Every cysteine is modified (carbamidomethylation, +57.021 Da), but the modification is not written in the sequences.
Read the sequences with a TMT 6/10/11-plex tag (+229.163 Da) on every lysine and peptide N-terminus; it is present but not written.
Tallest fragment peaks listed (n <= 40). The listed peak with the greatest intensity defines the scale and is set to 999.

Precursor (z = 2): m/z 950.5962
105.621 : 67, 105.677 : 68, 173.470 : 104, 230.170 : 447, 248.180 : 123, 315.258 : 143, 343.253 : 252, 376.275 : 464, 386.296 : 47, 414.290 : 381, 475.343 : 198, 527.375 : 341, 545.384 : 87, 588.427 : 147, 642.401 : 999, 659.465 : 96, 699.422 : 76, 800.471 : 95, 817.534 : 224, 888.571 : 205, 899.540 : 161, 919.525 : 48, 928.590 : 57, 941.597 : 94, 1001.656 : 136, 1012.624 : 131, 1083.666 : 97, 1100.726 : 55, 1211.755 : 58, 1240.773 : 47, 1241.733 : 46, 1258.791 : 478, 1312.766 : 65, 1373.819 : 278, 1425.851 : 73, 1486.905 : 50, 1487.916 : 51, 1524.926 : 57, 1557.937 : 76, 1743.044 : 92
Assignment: LALN[Deamidated]GTVLAGTALVK
Match confidence: 99%
Modified residues: deamidation on N4 | Formula: C81[13C]8H156N18[15N]2O24 | Precursor error: -1.7 ppm | Backbone bonds with an ion: 13 of 14 | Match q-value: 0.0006 | From protein: Acyl-coenzyme A diphosphatase SCS3 (SCS3, G0S3N1) | Position in protein: 623-637 | Measured neutral mass: 1899.178 Da
Peak identities:
376.275  y1+
475.343  y2+
588.427  y3+
659.465  y4+
817.534  y6+
888.571  y7+
1001.656  y8+
1100.726  y9+
1258.791  y11+
1373.819  y12+
1486.905  y13+
1557.937  y14+
343.253  b1+
414.290  b2+
527.375  b3+
642.401  b4+
699.422  b5+
800.471  b6+
899.540  b7+
1012.624  b8+
1083.666  b9+
1241.733  b11+
1312.766  b12+
1425.851  b13+
1524.926  b14+
1240.773  y11-H2O+
315.258  a1+
386.296  a2+
941.597  p-H2O++
230.170  cleaved tag
1487.916  y13+ 13C

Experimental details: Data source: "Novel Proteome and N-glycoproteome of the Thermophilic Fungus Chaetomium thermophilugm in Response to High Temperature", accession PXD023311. The sample is from Thermochaetoides thermophila. Sample conditions: strain: CGMCC 3.17990; material: mycelium; medium: CCM medium; time: 3 days growth; temperature: 30, 50 and 55 °C mixed in one TMT set; fraction: 3. The protease used was trypsin. The measurements used Q Exactive Plus as the mass spectrometer and HCD for fragmentation.